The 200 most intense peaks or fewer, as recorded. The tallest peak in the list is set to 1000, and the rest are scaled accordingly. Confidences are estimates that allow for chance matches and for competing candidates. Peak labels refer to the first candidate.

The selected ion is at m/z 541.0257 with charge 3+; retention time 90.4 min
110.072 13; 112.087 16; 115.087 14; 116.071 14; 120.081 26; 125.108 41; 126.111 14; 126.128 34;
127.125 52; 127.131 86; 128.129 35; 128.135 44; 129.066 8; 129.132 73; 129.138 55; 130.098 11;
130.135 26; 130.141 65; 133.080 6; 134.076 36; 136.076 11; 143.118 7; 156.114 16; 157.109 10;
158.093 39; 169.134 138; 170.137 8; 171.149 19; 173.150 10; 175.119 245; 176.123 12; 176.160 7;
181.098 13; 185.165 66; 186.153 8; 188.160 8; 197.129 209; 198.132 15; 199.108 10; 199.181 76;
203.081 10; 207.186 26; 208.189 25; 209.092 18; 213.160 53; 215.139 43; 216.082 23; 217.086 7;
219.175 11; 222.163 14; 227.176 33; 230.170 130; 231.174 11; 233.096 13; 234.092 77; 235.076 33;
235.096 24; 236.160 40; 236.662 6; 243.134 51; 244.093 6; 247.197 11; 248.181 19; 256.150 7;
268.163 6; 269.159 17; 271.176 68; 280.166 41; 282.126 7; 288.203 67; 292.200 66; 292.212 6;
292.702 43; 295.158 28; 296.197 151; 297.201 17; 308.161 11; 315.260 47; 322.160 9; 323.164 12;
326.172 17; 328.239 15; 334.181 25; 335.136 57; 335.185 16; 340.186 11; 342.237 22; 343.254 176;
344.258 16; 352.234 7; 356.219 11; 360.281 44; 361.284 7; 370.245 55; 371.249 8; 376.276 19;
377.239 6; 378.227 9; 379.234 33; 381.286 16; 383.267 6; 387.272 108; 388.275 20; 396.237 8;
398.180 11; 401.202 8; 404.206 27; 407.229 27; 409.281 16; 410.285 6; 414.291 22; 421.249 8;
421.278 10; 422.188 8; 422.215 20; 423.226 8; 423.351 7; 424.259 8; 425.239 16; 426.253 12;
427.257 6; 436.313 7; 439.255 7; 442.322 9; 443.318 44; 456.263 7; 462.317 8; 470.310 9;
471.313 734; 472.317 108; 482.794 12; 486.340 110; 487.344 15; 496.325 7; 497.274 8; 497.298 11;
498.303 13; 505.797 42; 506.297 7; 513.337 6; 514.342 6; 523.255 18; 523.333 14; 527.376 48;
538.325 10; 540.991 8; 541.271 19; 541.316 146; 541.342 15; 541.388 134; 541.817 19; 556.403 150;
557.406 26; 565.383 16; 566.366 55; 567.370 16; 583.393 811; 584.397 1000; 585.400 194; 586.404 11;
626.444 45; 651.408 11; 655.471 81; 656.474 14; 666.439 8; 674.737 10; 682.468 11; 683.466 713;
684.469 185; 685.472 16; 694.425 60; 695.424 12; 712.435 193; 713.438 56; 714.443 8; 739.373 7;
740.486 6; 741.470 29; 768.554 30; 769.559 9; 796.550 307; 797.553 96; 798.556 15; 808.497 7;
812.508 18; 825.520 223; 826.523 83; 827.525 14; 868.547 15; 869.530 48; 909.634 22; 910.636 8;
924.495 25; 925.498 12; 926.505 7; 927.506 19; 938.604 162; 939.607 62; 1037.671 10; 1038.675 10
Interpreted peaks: 175.12 -> y1 +R, 288.20 -> y2 +I, 387.27 -> y3 +V, 486.34 -> y4 +V, 583.39 -> y5 +P, 292.20 -> y5++, 712.44 -> y6 +E, 825.52 -> y7 +I, 938.60 -> y8 +I, 1037.67 -> y9 +V, 343.25 -> b1 +[TMT6plex]-L, 471.31 -> b2 +Q, 584.40 -> b3 +L, 683.47 -> b4 +V, 796.55 -> b5 +I, 909.63 -> b6 +I, 1038.68 -> b7 +E, 157.11 -> y1-H2O, 158.09 -> y1-NH3, 271.18 -> y2-NH3, 370.25 -> y3-NH3, 566.37 -> y5-NH3, 694.43 -> y6-H2O, 808.50 -> y7-NH3, 666.44 -> b4-NH3, 315.26 -> a1, 443.32 -> a2, 556.40 -> a3, 655.47 -> a4, 768.55 -> a5, 169.13 -> int PV-CO, 185.17 -> int LV-CO, 197.13 -> int PV, 199.18 -> int II-CO, 213.16 -> int LV, 215.14 -> int IE-CO, 227.18 -> int II, 243.13 -> int IE, 296.20 -> int PVV, 308.16 -> int EPV-H2O, 326.17 -> int EPV, 340.19 -> int IEP, 356.22 -> int IIE, 409.28 -> int PVVI, 425.24 -> int EPVV, 439.26 -> int IEPV, 112.09 -> imm. R-NH3, 230.17 -> cleaved tag, 126.13 -> reporter ion, 127.13 -> reporter ion, 127.13 -> reporter ion, 128.13 -> reporter ion, 128.14 -> reporter ion, 129.13 -> reporter ion, 129.14 -> reporter ion, 130.14 -> reporter ion, 130.14 -> reporter ion, 170.14 -> int PV-CO 13C, 176.12 -> y1 13C, 198.13 -> int PV 13C, 231.17 -> cleaved tag 13C, 292.70 -> y5++ 13C, 297.20 -> int PVV 13C, 344.26 -> b1 13C, 371.25 -> y3-NH3 13C, 388.28 -> y3 13C, 410.29 -> int PVVI 13C, 472.32 -> b2 13C, 487.34 -> y4 13C, 557.41 -> a3 13C, 567.37 -> y5-NH3 13C, 585.40 -> b3 13C, 586.40 -> b3 13C2, 656.47 -> a4 13C, 684.47 -> b4 13C, 685.47 -> b4 13C2, 695.42 -> y6-H2O 13C, 713.44 -> y6 13C, 714.44 -> y6 13C2, 769.56 -> a5 13C, 797.55 -> b5 13C, 798.56 -> b5 13C2, 826.52 -> y7 13C, 827.53 -> y7 13C2, 910.64 -> b6 13C, 939.61 -> y8 13C
Hits: {"[TMT6plex]-LQLVIIEPVVIR": "99%"}
Molecular formula: C74[13C]4H138N17[15N]O18
Calculated mass: 1620.0541 Da
Explained intensity: 80%
Backbone bonds with an ion: 11 of 11
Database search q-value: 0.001
From protein: DNA-directed RNA polymerase subunit beta' (rpoC2, Q31N15)

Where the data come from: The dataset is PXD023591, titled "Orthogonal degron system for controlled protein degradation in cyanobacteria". Sample origin: Synechococcus elongatus PCC 7942 = FACHB-805. The digestion used trypsin.